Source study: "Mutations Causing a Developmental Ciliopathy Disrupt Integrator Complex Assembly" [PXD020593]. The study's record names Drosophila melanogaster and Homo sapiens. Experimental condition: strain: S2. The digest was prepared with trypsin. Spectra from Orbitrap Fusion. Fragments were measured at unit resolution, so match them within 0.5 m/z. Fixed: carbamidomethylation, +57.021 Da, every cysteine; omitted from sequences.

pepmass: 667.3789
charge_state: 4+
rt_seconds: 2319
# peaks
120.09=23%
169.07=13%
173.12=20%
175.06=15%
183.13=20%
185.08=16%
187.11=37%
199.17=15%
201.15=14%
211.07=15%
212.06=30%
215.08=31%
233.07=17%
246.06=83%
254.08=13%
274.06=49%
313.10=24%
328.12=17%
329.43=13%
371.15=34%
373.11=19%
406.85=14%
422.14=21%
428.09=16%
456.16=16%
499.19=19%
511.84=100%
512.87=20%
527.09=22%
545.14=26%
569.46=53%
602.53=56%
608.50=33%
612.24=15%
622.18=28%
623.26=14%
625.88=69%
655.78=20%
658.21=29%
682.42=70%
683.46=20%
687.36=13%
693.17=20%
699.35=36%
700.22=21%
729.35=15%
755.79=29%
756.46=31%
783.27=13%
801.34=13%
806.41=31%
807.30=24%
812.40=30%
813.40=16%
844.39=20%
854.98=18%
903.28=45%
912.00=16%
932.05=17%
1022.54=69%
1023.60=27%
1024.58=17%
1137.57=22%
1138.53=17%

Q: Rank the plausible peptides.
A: CIVTALADPNTFLLDPLLSLKPVR 99%

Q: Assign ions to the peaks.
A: 175.06 y1; 371.15 y3; 499.19 y4; 612.24 y5; 699.35 y6; 812.40 y7; 406.85 y7^2; 1022.54 y9; 511.84 y9^2; 1137.57 y10; 569.46 y10^2; 625.88 y11^2; 682.42 y12^2; 755.79 y13^2; 806.41 y14^2; 912.00 y16^2; 608.50 y16^3; 373.11 b3; 187.11 b3^2; 545.14 b5; 658.21 b6; 729.35 b7; 844.39 b8; 456.16 b4-H2O; 527.09 b5-H2O; 246.06 a2; 274.06 y2 or b2; 120.09 immonium F; 700.22 y6 isotope; 813.40 y7 isotope; 1023.60 y9 isotope; 1138.53 y10 isotope

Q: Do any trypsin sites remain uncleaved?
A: No.

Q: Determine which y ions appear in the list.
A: y1, y3, y4, y5, y6, y7, y9, y10, y11, y12, y13, y14 and y16.

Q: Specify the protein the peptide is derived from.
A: Eukaryotic translation initiation factor 3 subunit M (eIF3m, Q7JVI3, Drosophila melanogaster), residues 208 to 231.

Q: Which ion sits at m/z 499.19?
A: That peak, m/z 499.19, is y4: the last 4 residues (KPVR), charge 1+.